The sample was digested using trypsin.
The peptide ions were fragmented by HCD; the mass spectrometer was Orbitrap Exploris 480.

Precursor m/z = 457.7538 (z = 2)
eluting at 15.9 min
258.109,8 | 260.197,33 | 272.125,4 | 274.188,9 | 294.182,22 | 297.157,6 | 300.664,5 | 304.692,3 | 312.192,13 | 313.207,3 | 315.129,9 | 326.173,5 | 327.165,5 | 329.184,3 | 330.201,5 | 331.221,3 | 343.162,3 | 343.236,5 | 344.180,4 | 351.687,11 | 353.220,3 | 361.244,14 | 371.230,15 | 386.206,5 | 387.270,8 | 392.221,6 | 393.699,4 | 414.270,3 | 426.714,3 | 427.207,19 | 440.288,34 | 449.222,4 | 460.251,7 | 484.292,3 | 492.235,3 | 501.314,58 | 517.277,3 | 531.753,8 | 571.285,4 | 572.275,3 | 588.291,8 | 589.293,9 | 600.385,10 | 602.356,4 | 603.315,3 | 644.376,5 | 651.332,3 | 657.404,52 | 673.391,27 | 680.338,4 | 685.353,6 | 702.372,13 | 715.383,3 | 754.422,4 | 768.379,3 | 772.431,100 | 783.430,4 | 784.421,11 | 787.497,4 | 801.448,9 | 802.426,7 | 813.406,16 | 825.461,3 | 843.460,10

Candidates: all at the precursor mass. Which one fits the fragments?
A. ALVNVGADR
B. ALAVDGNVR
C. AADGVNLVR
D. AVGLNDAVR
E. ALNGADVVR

Answer: C
Matching b and y ions: 2 for A, 2 for B, 9 for C, 3 for D and 2 for E.

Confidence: strong, 90%
Labelled peaks:
m/z 258.109: b3
m/z 272.125: internal DGV
m/z 274.188: y2
m/z 315.129: b4
m/z 343.162: internal ADGV
m/z 387.270: y3
m/z 484.292: y4-NH3
m/z 501.314: y4
m/z 600.385: y5
m/z 657.404: y6
m/z 754.422: y7-H2O
m/z 772.431: y7
m/z 825.461: y8-H2O
m/z 843.460: y8